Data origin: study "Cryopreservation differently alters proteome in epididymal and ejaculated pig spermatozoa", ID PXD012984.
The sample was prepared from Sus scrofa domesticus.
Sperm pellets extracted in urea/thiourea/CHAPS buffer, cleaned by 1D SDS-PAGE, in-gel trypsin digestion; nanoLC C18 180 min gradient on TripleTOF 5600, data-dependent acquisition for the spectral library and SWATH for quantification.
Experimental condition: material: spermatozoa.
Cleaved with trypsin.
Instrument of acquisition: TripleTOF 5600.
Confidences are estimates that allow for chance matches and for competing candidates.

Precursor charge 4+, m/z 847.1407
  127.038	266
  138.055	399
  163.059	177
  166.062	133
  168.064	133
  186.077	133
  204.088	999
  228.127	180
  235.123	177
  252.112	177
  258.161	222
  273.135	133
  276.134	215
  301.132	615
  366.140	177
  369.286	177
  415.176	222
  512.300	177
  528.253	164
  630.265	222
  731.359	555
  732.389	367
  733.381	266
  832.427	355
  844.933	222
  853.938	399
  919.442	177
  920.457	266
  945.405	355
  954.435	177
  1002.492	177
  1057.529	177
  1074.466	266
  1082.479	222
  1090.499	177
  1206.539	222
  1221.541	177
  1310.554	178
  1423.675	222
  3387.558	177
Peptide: YHNQSTDVQFYPHSAKFEESASTPETWAK
ID confidence: 90%
Chemical formula: C152H213N39O50 | Error: +0.4 ppm | Share of listed intensity explained: 27% | Bond coverage: 8 of 28 | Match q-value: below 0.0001 | Measured neutral mass: 3384.534 Da | Order not shown by the fragments: Y1-H2, Q4-S5, T6-V8, Q9-E18, E19-A21, P24-K29
Fragment annotation: y6 731.359 | y7 832.427 | y8 919.442 | b2 301.132 | b3 415.176 | b5 630.265 | b8 945.405 | b18++ 1090.499 | a2 273.135